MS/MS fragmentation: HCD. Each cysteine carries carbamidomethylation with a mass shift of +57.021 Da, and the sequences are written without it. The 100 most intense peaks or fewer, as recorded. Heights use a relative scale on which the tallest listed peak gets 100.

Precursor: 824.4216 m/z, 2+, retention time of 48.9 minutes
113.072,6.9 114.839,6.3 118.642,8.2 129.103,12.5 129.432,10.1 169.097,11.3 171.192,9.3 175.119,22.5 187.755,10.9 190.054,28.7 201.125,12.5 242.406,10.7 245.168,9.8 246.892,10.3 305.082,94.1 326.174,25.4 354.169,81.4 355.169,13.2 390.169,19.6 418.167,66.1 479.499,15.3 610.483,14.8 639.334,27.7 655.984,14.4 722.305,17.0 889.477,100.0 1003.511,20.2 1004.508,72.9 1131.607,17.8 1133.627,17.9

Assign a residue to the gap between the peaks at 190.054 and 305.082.
The difference is 115.028, which corresponds to aspartate (D), residue mass 115.027.

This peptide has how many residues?
It has 13 residues.

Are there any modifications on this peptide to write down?
Yes. Mods: acetylation on the N-terminus and oxidation on M1.

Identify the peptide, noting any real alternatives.
#1 (ac)-M(ox)DLVKNHLMYAVR (almost certain, 99%)

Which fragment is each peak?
{"889.477": "y7", "305.082": "b2", "354.169": "b3-CH4SO", "418.167": "b3", "190.054": "b1", "639.334": "y5", "175.119": "y1", "1003.511": "y8", "390.169": "a3", "1131.607": "y9", "355.169": "b3-CH4SO iso1"}

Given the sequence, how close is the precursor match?
The error is +0.8 ppm relative to the theoretical m/z of 824.4209.